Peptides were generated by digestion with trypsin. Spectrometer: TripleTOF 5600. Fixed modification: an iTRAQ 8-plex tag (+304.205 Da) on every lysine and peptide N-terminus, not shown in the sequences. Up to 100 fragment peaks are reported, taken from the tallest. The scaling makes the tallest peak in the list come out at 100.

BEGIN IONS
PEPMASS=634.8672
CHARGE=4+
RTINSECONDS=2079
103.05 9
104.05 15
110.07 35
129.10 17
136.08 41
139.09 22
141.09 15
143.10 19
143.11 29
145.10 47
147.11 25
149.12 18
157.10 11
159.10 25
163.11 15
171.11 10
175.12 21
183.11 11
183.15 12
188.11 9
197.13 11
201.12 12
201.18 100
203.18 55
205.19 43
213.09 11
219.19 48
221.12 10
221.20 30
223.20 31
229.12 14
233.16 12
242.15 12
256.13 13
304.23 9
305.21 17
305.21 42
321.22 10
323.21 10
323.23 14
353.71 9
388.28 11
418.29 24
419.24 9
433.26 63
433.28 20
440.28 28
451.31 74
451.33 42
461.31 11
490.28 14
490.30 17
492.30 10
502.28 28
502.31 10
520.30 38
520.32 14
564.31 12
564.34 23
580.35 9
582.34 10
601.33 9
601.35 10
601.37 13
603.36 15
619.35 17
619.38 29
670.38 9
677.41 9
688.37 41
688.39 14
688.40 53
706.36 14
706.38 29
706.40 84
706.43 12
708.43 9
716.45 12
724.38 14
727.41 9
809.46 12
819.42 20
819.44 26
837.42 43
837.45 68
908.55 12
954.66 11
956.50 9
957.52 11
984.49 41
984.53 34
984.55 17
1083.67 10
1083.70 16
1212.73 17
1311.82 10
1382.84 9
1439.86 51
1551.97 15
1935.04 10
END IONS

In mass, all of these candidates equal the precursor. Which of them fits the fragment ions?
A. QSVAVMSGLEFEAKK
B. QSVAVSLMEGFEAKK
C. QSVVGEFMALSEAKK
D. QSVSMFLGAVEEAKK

Answer: D
Matching b and y ions: 6 for A, 6 for B, 6 for C and 13 for D.

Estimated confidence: 0.99
What each peak is:
- 706.40: b_4
- 451.31: y_1
- 837.45: b_5
- 433.26: b_1
- 1439.86: y_8
- 520.30: b_2
- 984.53: b_6
- 619.38: b_3
- 502.28: b_2-H2O
- 819.44: b_5-H2O
- 1212.73: y_5
- 1083.70: y_4
- 104.05: Imm-M
- 688.39: b_4-H2O
- 242.15: internal-LGA
- 954.66: y_3
- 601.35: b_3-H2O
- 1311.82: y_6
- 492.30: a_2
- 1382.84: y_7